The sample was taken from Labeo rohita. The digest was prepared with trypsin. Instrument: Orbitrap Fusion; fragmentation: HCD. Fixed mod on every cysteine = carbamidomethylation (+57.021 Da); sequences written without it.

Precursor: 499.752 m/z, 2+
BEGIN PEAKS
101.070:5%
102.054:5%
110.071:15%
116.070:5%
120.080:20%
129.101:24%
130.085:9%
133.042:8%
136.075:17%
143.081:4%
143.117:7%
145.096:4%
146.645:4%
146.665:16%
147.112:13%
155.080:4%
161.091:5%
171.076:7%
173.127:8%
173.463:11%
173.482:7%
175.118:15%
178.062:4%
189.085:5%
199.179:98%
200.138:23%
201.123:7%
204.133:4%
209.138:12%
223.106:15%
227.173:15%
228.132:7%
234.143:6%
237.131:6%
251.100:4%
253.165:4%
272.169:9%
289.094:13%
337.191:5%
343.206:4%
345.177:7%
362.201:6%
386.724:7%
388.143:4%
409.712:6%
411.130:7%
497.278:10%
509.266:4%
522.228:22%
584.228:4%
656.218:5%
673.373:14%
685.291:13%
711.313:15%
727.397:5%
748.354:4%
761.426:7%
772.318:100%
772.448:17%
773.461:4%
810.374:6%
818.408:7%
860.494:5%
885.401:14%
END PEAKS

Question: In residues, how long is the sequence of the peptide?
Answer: A total of 8 residues.

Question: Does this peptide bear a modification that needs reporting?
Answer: The answer is no.

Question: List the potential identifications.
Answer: LISYCQSK 99%

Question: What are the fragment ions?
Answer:
- 147.112: y(1) +K
- 234.143: y(2) +S
- 362.201: y(3) +Q
- 522.228: y(4) +C
- 685.291: y(5) +Y
- 772.318: y(6) +S
- 885.401: y(7) +I
- 227.173: b(2) +LI
- 129.101: y(1)-18
- 130.085: y(1)-17
- 345.177: y(3)-17
- 199.179: a(2)
- 173.127: int IS-28
- 201.123: int IS
- 223.106: int SY-28
- 251.100: int SY
- 289.094: int CQ
- 411.130: int SYC
- 101.070: immonium Q
- 133.042: immonium C(cam)
- 136.075: immonium Y

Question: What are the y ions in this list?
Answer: y1, y2, y3, y4, y5, y6 and y7.

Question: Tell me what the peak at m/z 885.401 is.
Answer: The ion y(7) accounts for m/z 885.401: the last 7 residues (ISYCQSK), charge 1+.

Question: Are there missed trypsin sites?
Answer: Missed cleavages: none.